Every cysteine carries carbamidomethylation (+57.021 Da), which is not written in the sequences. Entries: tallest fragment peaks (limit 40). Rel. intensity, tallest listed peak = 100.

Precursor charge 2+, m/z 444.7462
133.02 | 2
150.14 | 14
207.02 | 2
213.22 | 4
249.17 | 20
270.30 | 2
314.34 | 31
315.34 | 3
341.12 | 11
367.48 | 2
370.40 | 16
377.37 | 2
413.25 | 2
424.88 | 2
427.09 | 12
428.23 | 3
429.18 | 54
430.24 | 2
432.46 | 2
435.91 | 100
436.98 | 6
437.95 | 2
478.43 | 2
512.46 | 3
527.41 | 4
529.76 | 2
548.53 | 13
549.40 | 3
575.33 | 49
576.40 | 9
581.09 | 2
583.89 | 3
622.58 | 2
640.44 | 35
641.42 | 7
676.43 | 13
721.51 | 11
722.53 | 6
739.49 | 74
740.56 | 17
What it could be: {"VLTPTQVM": "confident"}
Modifications: none
Molecular formula: C39H69N9O12S
Calculated mass: 887.4786 Da
Mass error: -0.9 ppm
Share of listed intensity explained: 71%
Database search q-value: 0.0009
Precursor neutral mass: 887.478 Da
Assignments:
m/z 150.14: y1
m/z 213.22: b2
m/z 249.17: y2
m/z 314.34: b3
m/z 377.37: y3
m/z 435.91: p-H2O++
m/z 512.46: b5
m/z 575.33: y5
m/z 576.40: y5 iso1
m/z 640.44: b6
m/z 641.42: b6 iso1
m/z 676.43: y6
m/z 721.51: b7-H2O
m/z 739.49: b7
m/z 740.56: b7 iso1

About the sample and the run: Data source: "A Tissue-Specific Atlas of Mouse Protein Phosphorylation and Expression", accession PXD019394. Sample from Mus musculus. Protein cleavage by trypsin. Data were collected with CID fragmentation on LTQ Orbitrap. Fragment tolerance: 0.5 m/z.